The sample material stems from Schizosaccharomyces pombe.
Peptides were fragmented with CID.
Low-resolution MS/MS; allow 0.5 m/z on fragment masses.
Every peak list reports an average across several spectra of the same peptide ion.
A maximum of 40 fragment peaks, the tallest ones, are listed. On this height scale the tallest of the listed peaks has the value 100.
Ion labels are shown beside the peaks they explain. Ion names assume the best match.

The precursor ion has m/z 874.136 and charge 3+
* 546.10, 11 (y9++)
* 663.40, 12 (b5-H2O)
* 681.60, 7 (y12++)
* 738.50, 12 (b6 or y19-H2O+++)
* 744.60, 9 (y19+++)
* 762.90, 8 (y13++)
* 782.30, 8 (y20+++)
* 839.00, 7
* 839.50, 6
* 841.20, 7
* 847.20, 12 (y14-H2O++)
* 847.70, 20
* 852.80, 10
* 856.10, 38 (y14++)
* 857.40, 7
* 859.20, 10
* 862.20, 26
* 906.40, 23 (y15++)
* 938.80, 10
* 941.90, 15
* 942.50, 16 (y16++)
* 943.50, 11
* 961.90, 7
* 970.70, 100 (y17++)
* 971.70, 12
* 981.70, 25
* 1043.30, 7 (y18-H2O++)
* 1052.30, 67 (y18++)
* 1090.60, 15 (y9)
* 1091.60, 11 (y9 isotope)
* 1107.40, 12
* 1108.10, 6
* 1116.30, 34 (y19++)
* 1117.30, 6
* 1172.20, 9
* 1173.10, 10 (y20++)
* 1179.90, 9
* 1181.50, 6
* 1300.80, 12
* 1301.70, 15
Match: EFIQYGATWYTAVPTIHQILLR
Estimated probability: 90%
Other possibilities: none in contention
PTMs: none; Share of listed intensity explained: 62%; Cleavages seen: 10 of 21